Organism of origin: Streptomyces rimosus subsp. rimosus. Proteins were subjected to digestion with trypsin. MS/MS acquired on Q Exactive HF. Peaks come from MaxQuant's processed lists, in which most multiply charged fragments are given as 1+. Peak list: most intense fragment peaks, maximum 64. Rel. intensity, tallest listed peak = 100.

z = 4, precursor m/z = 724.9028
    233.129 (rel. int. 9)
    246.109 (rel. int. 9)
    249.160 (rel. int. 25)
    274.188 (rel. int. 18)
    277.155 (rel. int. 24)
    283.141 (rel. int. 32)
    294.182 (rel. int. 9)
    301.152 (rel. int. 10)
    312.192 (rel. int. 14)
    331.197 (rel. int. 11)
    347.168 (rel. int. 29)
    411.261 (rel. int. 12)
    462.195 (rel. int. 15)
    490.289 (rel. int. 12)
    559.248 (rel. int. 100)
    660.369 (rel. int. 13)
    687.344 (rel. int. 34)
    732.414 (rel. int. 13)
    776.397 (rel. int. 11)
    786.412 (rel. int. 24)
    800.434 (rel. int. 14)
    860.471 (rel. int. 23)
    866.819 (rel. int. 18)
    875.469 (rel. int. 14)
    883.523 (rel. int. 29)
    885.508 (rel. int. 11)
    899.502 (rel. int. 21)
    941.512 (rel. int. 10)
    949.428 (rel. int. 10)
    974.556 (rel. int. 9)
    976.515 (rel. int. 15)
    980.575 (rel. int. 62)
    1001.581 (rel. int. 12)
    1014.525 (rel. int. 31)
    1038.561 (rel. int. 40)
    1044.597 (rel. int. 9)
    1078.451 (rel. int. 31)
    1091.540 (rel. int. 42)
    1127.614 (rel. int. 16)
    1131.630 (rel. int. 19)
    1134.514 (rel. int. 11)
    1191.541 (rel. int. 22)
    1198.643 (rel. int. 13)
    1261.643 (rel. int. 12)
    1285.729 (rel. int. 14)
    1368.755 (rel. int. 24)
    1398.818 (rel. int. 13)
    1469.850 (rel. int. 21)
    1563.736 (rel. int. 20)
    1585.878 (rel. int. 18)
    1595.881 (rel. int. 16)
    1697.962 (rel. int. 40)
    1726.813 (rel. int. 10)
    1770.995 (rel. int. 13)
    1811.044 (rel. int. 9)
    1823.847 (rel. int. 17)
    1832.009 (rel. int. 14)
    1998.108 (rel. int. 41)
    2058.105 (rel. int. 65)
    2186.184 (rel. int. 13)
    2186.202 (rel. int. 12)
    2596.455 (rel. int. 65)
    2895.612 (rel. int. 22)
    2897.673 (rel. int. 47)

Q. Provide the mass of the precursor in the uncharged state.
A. Subtract 1.00728 from the m/z and multiply the result by 4: 2895.582 Da.

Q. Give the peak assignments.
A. y3 +GDR 347.168 | y4 +N[Deamidated] 462.195 | y5 +P 559.248 | y6 +K 687.344 | y7 +V 786.412 | y8 +L 899.502 | y9 +D 1014.525 | y10 +I 1127.614 | y11 +A 1198.643 | y13 +GL 1368.755 | y15 +NL 1595.881 | y17 +HV 1832.009 | y19 +PE 2058.105 | y20 +K 2186.202 | y24 2596.455 | b3 +DGK 301.152 | b15 1585.878 | b17^2+ +LA 885.508 | b19 +ID 1998.108 | y14-18^2+ 732.414 | b3-18 283.141 | int(PTL-18) 294.182 | int(PTL) 312.192 | int(PTLV) 411.261

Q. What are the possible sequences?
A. DGKPTLVKPEHVNLGLAIDLVKPN[Deamidated]GDR [very strong, 99%]

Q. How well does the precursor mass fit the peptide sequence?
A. Theoretical m/z = 724.9027, thus error = +0.1 ppm.

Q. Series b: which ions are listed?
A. b3, b15, b17 and b19.

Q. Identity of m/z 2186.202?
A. m/z 2186.202 corresponds to y20, i.e. the last 20 residues (KPEHVNLGLAIDLVKPNGDR), charge 1+.